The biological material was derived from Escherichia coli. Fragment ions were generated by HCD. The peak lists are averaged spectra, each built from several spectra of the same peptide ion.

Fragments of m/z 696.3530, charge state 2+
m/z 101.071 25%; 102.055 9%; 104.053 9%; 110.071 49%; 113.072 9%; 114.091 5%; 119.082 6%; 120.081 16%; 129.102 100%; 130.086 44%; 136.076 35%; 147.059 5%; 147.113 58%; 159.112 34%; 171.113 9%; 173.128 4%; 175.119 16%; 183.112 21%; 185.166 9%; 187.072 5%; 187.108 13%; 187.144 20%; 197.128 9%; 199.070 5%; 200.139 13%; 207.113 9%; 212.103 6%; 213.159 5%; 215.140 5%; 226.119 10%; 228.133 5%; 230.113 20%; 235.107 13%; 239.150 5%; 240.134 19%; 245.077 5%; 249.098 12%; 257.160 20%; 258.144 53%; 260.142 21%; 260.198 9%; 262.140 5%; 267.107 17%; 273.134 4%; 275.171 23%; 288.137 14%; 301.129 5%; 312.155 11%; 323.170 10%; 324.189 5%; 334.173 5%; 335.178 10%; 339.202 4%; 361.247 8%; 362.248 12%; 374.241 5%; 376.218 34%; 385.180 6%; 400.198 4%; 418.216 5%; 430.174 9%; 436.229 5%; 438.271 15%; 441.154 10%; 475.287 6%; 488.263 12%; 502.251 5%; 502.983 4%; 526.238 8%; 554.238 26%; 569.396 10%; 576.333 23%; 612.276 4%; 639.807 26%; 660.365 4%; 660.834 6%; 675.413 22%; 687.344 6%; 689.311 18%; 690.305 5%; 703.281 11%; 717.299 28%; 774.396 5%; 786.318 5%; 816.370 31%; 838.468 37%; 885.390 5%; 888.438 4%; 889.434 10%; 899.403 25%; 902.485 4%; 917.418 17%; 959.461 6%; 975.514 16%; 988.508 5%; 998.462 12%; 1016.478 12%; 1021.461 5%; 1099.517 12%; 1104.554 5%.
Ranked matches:
  IC(pam)EHYVTVTQK: 99%
Modifications: propionamide on C2 | Share of listed intensity explained: 64% | Bonds covered: 10 of 10 | From protein: 2-dehydro-3-deoxyphosphooctonate aldolase (kdsA, P0A715) | Residues the ladder does not order: none
Ions assigned: y(1) +K at 147.113, y(2) +Q at 275.171, y(3) +T at 376.218, y(4) +V at 475.287, y(5) +T at 576.333, y(7) +YV at 838.468, y(8) +H at 975.514, y(8) 2+ at 488.263, y(9) +E at 1104.554, y(10) 2+ +C(pam) at 639.807, b(2) +IC(pam) at 288.137, b(4) +EH at 554.238, b(5) +Y at 717.299, b(6) +V at 816.370, b(7) +T at 917.418, b(8) +V at 1016.478, y(1)-H2O at 129.102, y(1)-NH3 at 130.086, y(2)-H2O at 257.160, y(2)-NH3 at 258.144, b(7)-H2O at 899.403, b(8)-H2O at 998.462, b(9)-H2O at 1099.517, a(2) at 260.142, a(4) at 526.238, a(5) at 689.311, a(7) at 889.434, precursor-H2O 2+ at 687.344, internal-TQ-H2O at 212.103, internal-TQ at 230.113, internal-EH-H2O at 249.098, internal-EH at 267.107, internal-HY-CO at 273.134, internal-HY at 301.129, internal-HYV at 400.198, internal-EHY at 430.174, internal-C(pam)EH at 441.154, imm Q at 101.071, imm E at 102.055, imm H at 110.071, imm Y at 136.076, a(5) iso1 at 690.305